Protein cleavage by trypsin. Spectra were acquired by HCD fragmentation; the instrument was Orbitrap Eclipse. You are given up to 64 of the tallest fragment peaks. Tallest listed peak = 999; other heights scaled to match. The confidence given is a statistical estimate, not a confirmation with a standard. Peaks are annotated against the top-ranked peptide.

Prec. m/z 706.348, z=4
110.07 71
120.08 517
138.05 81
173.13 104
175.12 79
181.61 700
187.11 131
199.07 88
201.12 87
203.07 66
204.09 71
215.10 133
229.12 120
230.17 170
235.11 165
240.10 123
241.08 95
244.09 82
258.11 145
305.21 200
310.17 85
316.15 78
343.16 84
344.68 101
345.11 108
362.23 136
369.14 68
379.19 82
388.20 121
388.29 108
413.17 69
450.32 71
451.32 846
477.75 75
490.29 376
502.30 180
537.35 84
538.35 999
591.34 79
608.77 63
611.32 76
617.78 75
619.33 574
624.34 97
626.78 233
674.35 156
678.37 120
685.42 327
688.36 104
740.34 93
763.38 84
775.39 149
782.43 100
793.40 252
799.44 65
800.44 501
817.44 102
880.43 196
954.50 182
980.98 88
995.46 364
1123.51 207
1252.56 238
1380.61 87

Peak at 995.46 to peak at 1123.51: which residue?
Here the gap is 128.05, a match for glutamine (Q) with its residue mass of 128.06.

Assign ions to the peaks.
y1 (451.32), y2 (538.35), y3 (685.42), y4 (800.44), b1 (362.23), b2 (490.29), b3 (619.33), b5 (793.40), b6 (880.43), b7 (995.46), b8 (1123.51), b9 (1252.56), b10 (1380.61), y4-H2O (782.43), b4-H2O (688.36), b5-H2O (775.39), a3 (591.34), SI-CO internal (173.13), VD-CO internal (187.11), SI internal (201.12), SD internal (203.07), VD internal (215.10), VE internal (229.12), FS internal (235.11), QE-H2O internal (240.10), DQ internal (244.09), QE internal (258.11), VES internal (316.15), QVD internal (343.16), imm. F (120.08), intact tag (305.21)

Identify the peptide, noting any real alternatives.
1. (+304.21)-GQESSSDQEQVDVESIDFSK(+304.21)	almost certain, 99%

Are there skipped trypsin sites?
It has none.